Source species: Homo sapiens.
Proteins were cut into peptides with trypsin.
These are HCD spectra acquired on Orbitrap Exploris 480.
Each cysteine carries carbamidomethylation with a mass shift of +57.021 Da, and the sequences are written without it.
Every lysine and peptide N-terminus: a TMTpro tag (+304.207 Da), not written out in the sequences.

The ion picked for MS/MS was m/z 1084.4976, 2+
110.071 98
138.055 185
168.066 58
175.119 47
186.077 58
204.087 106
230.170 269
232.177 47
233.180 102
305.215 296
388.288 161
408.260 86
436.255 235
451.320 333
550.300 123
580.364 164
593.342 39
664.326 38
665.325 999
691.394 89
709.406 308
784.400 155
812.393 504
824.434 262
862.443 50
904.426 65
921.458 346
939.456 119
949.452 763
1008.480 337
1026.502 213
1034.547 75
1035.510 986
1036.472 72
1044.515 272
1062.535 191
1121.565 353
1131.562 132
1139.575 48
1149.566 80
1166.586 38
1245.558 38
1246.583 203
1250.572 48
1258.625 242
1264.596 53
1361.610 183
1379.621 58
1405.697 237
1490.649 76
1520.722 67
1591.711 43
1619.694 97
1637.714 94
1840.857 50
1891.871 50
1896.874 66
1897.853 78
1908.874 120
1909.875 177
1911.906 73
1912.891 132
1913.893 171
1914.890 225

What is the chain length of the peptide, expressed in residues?
12 amino acid residues.

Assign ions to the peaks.
imm. H 110.071
whole tag 305.215
a1 408.260
b1 436.255
y1 451.320
b2 550.300
y2 580.364
b3 665.325
y3-H2O 691.394
y3 709.406
a4 784.400
b4 812.393
y4 824.434
a5 921.458
y5 939.456
b5 949.452
y6-H3PO4 1008.480
a6 1034.547
p-H3PO4 2+ 1035.510
b6 1062.535
y7-H3PO4 1121.565
b7-H3PO4 1131.562
b8-H3PO4 1246.583
y8-H3PO4 1258.625
b9-H3PO4 1361.610
y9-H3PO4 1405.697
b10-H3PO4 1490.649
y10-H3PO4 1520.722
b11-H3PO4 1619.694

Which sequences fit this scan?
  MNDFHIS[+79.9663]DDEEK, 0.99